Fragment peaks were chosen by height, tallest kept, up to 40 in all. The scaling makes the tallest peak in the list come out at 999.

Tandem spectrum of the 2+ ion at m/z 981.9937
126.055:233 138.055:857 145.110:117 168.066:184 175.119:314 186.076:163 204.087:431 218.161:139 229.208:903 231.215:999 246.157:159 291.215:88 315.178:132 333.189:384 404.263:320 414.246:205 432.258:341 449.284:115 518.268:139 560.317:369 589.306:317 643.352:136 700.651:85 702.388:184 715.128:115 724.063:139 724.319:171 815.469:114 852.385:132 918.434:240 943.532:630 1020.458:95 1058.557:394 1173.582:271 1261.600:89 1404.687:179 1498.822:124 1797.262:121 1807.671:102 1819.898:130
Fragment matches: 175.119 [y1] | 518.268 [y5] | 589.306 [y6] | 702.388 [y7] | 815.469 [y8] | 943.532 [y9] | 1058.557 [y10] | 1173.582 [y11] | 246.157 [b1] | 333.189 [b2] | 432.258 [b3] | 560.317 [b4] | 1020.458 [b8] | 1261.600 [b10] | 315.178 [b2-H2O] | 414.246 [b3-H2O] | 643.352 [b5-H2O] | 218.161 [a1] | 404.263 [a3] | 145.110 [whole tag]
Peptide call: [+144.1021]-TSVQTEDDQLIAGQSAR, 90%; or [+144.1021]-TSVQTEDDQLIAGSQAR, 5%
These differ by one swap of neighbours.
Mods: an iTRAQ 4-plex tag on the N-terminus | Elemental formula: C77[13C]3H135N24[15N]O32 | Calculated mass: 1961.9776 Da | Bonds covered: 12 of 16 | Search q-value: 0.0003 | Neutral mass: 1961.973 Da

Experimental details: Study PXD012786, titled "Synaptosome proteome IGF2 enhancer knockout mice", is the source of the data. The sample analysed here came from Mus musculus. Sample conditions: strain: 129S1 background; material: striatal synaptosomes; itraq channels: wild type and Igf2 enhancer knockout striatum pools. Proteins were proteolysed with trypsin. Instrument of acquisition: Q Exactive.